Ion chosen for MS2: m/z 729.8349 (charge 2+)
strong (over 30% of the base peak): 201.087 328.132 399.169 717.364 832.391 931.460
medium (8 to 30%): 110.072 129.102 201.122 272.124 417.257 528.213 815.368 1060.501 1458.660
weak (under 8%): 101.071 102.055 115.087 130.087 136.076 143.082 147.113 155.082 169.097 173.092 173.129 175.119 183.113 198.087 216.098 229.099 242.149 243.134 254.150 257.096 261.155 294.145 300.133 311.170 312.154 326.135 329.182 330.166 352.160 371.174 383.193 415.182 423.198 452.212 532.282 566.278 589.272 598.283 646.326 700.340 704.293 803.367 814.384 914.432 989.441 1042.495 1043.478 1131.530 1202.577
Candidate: C[+39.9949]LAAEVDANDRNK
ID confidence: medium
Precursor neutral mass: 1457.655 Da
Fragment matches: 147.113 (y1 +K), 261.155 (y2 +N), 417.257 (y3 +R), 532.282 (y4 +D), 646.326 (y5 +N), 717.364 (y6 +A), 832.391 (y7 +D), 931.460 (y8 +V), 1060.501 (y9 +E), 1131.530 (y10 +A), 566.278 (y10²⁺), 1202.577 (y11 +A), 257.096 (b2 +C[+39.9949]L), 328.132 (b3 +A), 399.169 (b4 +A), 528.213 (b5 +E), 129.102 (y1-H2O), 130.087 (y1-NH3), 700.340 (y6-NH3), 814.384 (y7-H2O), 815.368 (y7-NH3), 914.432 (y8-NH3), 1042.495 (y9-H2O), 1043.478 (y9-NH3), 229.099 (a2), 371.174 (a4), 1458.660 (p), 115.087 (int. AA-CO), 143.082 (int. AA), 173.092 (int. AE-CO), 201.087 (int. AE), 272.124 (int. AAE), 415.182 (int. AEVD), 102.055 (Imm-E)

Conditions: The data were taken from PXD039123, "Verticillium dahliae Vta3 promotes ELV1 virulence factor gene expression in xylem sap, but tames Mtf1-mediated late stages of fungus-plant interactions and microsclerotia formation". The biological source of the sample is Verticillium dahliae JR2. Experimental condition: strain: JR2; material: mycelium; medium: potato dextrose medium; time: 5 days growth; extract: GFP-Trap pull-down eluate. Protein digestion was performed with trypsin. Which instrument? Q Exactive HF. Fragment peaks have been charge-reduced to 1+ wherever their charge could be determined.